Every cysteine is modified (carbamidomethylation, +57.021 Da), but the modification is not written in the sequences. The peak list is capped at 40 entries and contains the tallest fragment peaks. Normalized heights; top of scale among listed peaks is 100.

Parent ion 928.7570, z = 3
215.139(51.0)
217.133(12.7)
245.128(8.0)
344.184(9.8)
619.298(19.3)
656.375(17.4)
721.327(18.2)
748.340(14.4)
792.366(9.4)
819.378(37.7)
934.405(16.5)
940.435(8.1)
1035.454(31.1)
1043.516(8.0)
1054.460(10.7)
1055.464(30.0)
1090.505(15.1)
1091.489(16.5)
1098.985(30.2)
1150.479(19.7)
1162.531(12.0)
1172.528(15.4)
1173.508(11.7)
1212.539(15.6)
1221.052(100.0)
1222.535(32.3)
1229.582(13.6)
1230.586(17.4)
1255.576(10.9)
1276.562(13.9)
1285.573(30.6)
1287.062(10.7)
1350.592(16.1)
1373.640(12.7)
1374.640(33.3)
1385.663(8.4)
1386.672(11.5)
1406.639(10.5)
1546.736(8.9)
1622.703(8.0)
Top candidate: TIEPFSSTNRWDSLDTDAENGCIR
Estimated confidence: 99%
Calculated mass: 2783.2457 Da; Error: +1.3 ppm; Matched intensity: 61%; Bond coverage: 12 of 23; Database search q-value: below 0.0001; From protein: Dihydroxy-acid dehydratase (ilvD, Q0RAS3); Residues: 376-399
Identified fragments:
b2 215.139
int(PF-CO) 217.133
int(PF) 245.128
b3 344.184
y5 619.298
y6 748.340
y7 819.378
y8 934.405
y9 1035.454
y18 2+ 1055.464
y19 2+ 1098.985
y10 1150.479
y20 2+ 1172.528
y21-NH3 2+ 1212.539
y21 2+ 1221.052
y22-H2O 2+ 1276.562
y22 2+ 1285.573
y12 1350.592

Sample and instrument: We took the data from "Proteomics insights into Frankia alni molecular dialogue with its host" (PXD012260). The biological source of the sample is Frankia alni ACN14a. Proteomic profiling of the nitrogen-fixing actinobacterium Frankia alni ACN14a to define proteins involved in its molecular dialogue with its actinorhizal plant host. Sample conditions: strain: ACN14a. Digested with trypsin. The instrument in this experiment was Q Exactive.